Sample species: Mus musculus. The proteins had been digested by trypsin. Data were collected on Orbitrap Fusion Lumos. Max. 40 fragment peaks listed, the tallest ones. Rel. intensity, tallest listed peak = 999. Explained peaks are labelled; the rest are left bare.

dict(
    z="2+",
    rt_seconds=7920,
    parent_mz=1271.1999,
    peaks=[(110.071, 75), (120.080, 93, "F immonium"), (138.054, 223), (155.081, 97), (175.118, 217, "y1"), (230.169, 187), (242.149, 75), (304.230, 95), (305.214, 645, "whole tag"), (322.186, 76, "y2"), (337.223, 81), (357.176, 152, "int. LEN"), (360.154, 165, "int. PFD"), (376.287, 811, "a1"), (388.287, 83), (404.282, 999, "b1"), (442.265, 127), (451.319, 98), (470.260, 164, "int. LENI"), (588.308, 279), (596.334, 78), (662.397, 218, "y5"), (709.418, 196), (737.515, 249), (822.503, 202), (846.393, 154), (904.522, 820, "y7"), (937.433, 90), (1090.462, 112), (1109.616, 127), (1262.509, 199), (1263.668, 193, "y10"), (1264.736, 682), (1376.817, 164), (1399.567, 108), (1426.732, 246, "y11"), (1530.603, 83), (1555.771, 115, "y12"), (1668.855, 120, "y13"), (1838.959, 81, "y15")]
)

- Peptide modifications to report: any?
  Yes, it bears a TMTpro tag on the N-terminus.

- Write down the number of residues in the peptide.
  The peptide is 19 residues long.

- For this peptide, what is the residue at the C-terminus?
  Arginine [R].

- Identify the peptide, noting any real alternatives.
  [TMTpro]-VPTTGIIEYPFDLENIIFR
Reliability: 99%

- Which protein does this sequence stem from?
  Guanine nucleotide-binding protein subunit alpha-11 (Gna11, P21278), residues 184 to 202 (other genes whose proteins hold it: 1).